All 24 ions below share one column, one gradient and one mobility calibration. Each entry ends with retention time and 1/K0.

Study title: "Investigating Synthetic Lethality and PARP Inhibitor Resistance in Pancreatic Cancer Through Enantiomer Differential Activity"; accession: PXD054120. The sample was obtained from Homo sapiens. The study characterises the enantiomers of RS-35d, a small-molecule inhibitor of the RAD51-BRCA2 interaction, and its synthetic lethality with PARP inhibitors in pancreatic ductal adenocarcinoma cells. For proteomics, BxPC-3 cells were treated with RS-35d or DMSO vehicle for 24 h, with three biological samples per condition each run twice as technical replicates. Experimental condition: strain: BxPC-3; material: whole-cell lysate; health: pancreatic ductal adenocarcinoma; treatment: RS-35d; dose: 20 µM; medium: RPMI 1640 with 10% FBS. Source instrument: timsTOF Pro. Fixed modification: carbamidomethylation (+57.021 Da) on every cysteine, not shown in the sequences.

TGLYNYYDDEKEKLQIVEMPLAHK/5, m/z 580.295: 39.4 min, 1/K0 0.865
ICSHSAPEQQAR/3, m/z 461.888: 7.7 min, 1/K0 0.776
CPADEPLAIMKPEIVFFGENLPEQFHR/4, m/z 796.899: 54.1 min, 1/K0 1.055
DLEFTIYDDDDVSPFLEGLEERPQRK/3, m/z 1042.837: 51.1 min, 1/K0 1.087
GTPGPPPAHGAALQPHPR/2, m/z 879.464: 16.5 min, 1/K0 1.109
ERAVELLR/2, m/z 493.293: 20.5 min, 1/K0 0.844
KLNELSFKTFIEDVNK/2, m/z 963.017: 42.4 min, 1/K0 1.215
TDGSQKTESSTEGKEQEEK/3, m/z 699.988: 7.4 min, 1/K0 0.964
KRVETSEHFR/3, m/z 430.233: 7.4 min, 1/K0 0.765
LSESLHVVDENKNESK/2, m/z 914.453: 18.5 min, 1/K0 1.145
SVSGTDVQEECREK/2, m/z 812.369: 13.8 min, 1/K0 1.069
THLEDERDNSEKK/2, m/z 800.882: 11.4 min, 1/K0 1.033
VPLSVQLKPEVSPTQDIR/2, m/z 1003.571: 34.7 min, 1/K0 1.227
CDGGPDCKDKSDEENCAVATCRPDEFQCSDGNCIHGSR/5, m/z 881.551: 21.8 min, 1/K0 1.044
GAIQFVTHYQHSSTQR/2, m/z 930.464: 22.0 min, 1/K0 1.187
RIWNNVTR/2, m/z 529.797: 16.7 min, 1/K0 0.855
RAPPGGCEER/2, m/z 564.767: 7.3 min, 1/K0 0.893
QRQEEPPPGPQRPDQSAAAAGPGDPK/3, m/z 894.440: 17.3 min, 1/K0 0.959
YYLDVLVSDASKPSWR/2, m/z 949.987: 43.4 min, 1/K0 1.226
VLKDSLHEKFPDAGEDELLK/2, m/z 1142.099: 31.3 min, 1/K0 1.233
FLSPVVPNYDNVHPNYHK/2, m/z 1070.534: 31.2 min, 1/K0 1.199
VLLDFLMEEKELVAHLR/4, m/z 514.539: 53.4 min, 1/K0 0.831
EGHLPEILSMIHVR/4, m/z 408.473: 41.8 min, 1/K0 0.761
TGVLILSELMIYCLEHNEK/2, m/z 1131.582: 56.4 min, 1/K0 1.344